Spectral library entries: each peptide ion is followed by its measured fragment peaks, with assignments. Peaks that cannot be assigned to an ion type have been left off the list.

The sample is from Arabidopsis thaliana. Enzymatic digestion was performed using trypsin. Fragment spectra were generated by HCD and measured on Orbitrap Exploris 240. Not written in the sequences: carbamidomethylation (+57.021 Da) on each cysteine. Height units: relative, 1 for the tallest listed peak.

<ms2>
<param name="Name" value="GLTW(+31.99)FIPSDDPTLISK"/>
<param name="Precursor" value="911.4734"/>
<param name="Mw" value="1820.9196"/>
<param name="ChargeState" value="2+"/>
<productMz>120.081 129.103 143.118 147.113 159.092 171.113 183.149 201.123 211.145 234.146 244.166 254.152 272.161 312.194 320.125 338.151 347.230 366.145 415.145 425.278 467.193 472.222 490.231 609.306 619.290 637.300 658.417 722.394 732.378 750.388 1054.544 1072.555 1185.647</productMz>
<height>0.13 0.08 0.10 0.07 0.04 0.10 0.09 0.04 0.09 0.11 0.05 0.04 0.06 0.05 0.20 0.04 0.05 0.08 0.12 0.05 0.15 0.06 0.08 0.14 0.10 0.13 0.32 0.05 0.06 0.05 0.06 1.00 0.13</height>
<annotation>"immonium F" "y1-H2O" "a2" "y1" "immonium W" "b2" "int. IP-CO" "int. IS" "int. IP" "y2" "a3" "b3-H2O" "b3" "int. PTL" "int. TW(+31.99)" "int. W(+31.99)F-CO" "y3" "int. W(+31.99)F" "int. PSDD" "int. PTLI" "int. TW(+31.99)F" "b4-H2O" "b4" "a5" "b5-H2O" "b5" "y6" "a6" "b6-H2O" "b6" "y10-H2O" "y10" "y11"</annotation>
</ms2>
Probability correct: 90%

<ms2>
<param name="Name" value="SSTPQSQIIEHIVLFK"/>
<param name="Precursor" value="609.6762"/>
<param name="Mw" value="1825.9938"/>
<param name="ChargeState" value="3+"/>
<productMz>110.072 120.081 129.103 130.086 147.077 147.113 175.072 258.109 294.182 407.266 517.967 663.897 776.454 885.521 998.615 1326.779</productMz>
<height>0.45 1.00 0.50 0.17 0.18 0.39 0.13 0.30 0.23 0.14 0.42 0.15 0.39 0.14 0.17 0.13</height>
<annotation>"immonium H" "immonium F" "y1-H2O" "y1-NH3" "a2" "y1" "b2" "b3-H2O" "y2" "y3" "y13^3" "y11^2" "y13^2" "y7" "y8" "y11"</annotation>
</ms2>
Probability correct: 99%